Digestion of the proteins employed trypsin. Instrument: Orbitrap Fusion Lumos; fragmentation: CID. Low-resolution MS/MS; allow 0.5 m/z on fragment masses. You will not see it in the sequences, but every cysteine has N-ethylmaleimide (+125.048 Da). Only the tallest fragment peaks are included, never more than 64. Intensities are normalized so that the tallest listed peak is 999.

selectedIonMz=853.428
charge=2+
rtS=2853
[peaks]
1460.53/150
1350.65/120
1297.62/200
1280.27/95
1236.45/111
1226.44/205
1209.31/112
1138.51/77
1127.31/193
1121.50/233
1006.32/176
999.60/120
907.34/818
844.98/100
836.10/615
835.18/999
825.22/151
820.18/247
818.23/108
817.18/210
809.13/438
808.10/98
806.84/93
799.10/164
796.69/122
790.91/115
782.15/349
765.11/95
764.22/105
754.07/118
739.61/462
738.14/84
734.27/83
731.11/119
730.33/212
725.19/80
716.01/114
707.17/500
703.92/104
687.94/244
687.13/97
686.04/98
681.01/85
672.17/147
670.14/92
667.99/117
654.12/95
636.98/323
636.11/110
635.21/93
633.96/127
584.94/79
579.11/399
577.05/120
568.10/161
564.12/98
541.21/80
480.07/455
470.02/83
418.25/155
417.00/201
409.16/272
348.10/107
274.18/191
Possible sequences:
1. INQNDDVSLQVAYAR, probability 99%
Modifications: none
Calculated monoisotopic mass: 1704.8431 Da
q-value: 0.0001
Stretches of unproven order: A14-R15
Peak annotations: 409.16 y3, 470.02 b4, 480.07 y4, 568.10 b5-NH3, 579.11 y5, 584.94 b5, 672.17 a6, 707.17 y6, 739.61 y13^2, 782.15 b7-NH3, 796.69 y14^2, 799.10 b7, 820.18 y7, 907.34 y8, 1006.32 y9, 1121.50 y10, 1127.31 b10, 1209.31 b11-NH3, 1226.44 b11, 1236.45 y11, 1297.62 b12, 1350.65 y12, 1460.53 b13